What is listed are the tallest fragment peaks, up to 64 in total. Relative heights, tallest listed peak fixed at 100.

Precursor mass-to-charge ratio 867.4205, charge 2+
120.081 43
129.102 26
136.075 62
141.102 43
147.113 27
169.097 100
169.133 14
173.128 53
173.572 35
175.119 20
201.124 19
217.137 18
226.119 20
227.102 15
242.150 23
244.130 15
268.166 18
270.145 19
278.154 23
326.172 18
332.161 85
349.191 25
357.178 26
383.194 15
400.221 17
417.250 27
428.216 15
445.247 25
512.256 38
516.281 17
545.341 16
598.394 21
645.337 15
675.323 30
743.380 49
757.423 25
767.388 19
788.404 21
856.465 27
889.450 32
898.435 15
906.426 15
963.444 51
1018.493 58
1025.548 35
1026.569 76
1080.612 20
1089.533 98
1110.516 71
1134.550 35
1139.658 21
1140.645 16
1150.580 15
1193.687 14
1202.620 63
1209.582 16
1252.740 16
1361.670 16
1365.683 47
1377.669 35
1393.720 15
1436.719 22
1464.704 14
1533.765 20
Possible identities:
* (ac)-AGVSPAVFGC(mmts)PDVTLGR 0.99
PTMs: acetylation on the N-terminus and methylthio (MMTS) blocking on C10
Molecular formula: C75H120N20O23S2
Monoisotopic mass: 1732.8277 Da
Precursor mass error: -0.7 ppm
Bonds covered: 9 of 16
Stretches of unproven order: A1-V3, P5-A6, P11-D12, V13-G16
Peak annotations: 175.12 = y1; 545.34 = y5; 757.42 = y7; 906.43 = y8; 963.44 = y9; 1110.52 = y10; 1209.58 = y11; 1377.67 = y13; 1464.70 = y14; 270.15 = b3; 357.18 = b4; 242.15 = a3; 120.08 = imm F
Another precursor seems to contribute: SIPAYLAETLYYAMK (2+), giving 147.11 = y1; 201.12 = b2; 278.15 = y2; 349.19 = y3; 512.26 = y4; 675.32 = y5; 788.40 = y6; 889.45 = y7; 1018.49 = y8; 1089.53 = y9; 1202.62 = y10; 1365.68 = y11; 1436.72 = y12; 1533.77 = y13

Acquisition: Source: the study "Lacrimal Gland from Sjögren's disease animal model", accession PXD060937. The sample analysed here came from Mus musculus. Recorded for this sample: material: lacrimal gland; strain: NOR/LtJ (NOD-derived); health: Sjögren's disease model (dry eye); time: 38 weeks of age; extract: urea lysate, S-Trap tryptic digest. The peptides result from digestion with trypsin. Spectra were acquired by HCD fragmentation; the instrument was Orbitrap Fusion ETD.